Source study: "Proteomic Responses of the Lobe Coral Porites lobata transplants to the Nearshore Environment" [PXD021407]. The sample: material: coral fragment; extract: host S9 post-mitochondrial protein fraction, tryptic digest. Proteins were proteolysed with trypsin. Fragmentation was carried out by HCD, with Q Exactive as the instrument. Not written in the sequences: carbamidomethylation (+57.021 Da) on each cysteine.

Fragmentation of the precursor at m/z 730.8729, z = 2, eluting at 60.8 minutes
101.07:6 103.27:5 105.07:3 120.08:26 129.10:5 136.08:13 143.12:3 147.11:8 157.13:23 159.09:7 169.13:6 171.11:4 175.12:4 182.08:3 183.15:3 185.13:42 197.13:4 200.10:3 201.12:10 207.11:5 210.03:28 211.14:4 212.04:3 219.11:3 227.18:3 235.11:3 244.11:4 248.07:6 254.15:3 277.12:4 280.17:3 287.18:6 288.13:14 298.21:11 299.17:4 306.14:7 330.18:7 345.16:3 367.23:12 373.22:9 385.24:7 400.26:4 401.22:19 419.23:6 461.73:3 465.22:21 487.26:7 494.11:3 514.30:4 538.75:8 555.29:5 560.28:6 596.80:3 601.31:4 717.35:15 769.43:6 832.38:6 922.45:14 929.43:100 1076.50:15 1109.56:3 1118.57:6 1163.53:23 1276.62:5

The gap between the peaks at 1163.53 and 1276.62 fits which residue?
Subtraction gives 113.09, which matches the residue mass of leucine or isoleucine (L/I) (113.08).

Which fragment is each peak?
175.12 y(1) +R
373.22 y(3) +PT
487.26 y(4) +N
717.35 y(6) +TE
832.38 y(7) +D
929.43 y(8) +P
465.22 y(8)²⁺
1076.50 y(9) +F
538.75 y(9)²⁺
1163.53 y(10) +S
1276.62 y(11) +L
185.13 b(2) +AL
298.21 b(3) +L
385.24 b(4) +S
367.23 b(4)-H2O
514.30 b(5)-H2O
157.13 a(2)
201.12 int(LS)
207.11 int(SF-CO)
227.18 int(LL)
235.11 int(SF)
120.08 imm(F)

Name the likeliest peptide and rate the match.
1. ALLSFPDTENPTR 99%

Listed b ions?
b2, b3 and b4.

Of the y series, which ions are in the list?
y1, y3, y4, y6, y7, y8, y9, y10 and y11.

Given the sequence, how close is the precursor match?
A theoretical m/z of 730.8726 puts the error at +0.4 ppm.

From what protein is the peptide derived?
Uncharacterized protein (PLOB_00049325, A0ABN8PYC9), residues 135 to 147.